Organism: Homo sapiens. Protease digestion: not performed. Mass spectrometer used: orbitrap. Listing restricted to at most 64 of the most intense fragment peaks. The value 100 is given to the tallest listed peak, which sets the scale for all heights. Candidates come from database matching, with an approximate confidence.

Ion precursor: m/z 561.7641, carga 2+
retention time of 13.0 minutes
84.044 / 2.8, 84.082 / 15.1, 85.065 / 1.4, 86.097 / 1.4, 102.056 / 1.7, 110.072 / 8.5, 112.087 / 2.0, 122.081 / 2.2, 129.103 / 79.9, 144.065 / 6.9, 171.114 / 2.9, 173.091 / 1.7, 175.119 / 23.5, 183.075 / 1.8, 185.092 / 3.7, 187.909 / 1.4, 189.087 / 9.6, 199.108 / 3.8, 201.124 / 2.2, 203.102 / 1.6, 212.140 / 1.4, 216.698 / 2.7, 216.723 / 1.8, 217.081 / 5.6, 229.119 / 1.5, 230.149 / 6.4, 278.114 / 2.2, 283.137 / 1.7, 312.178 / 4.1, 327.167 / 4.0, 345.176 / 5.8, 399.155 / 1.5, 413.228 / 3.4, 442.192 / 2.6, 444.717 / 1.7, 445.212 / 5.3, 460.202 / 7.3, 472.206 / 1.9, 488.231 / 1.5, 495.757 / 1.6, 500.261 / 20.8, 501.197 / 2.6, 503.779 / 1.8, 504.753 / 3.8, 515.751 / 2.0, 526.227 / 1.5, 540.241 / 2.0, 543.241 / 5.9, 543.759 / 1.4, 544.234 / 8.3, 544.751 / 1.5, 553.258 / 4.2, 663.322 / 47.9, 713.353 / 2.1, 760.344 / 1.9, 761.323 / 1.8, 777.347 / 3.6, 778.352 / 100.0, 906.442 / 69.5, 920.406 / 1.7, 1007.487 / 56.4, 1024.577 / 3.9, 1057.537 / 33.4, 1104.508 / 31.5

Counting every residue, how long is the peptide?
9 residues.

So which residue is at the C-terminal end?
Arginine, R.

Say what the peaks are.
mz,ion
175.119,y1 +R
312.178,y2 +H
413.228,y3 +T
500.261,y4 +S
663.322,y5 +Y
778.352,y6 +D
906.442,y7 +K
1007.487,y8 +T
217.081,b2 +DT
345.176,b3 +K
460.202,b4 +D
760.344,y6-18
761.323,y6-17
444.717,y7-18^2+
445.212,y7-17^2+
327.167,b3-18
442.192,b4-18
189.087,a2
553.258,parent-17^2+
212.140,int TK-18
230.149,int TK
84.082,immonium K-17
110.072,immonium H
112.087,immonium R-17

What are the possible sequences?
DTKDYSTHR (prob. 0.99)

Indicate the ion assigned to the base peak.
The signal at m/z 778.352 corresponds to y6, namely the last 6 residues (DYSTHR), charge 1+.

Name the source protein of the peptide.
HAUS augmin-like complex subunit 3 (HAUS3, Q68CZ6), residues 442 to 450.

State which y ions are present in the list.
y1, y2, y3, y4, y5, y6, y7 and y8.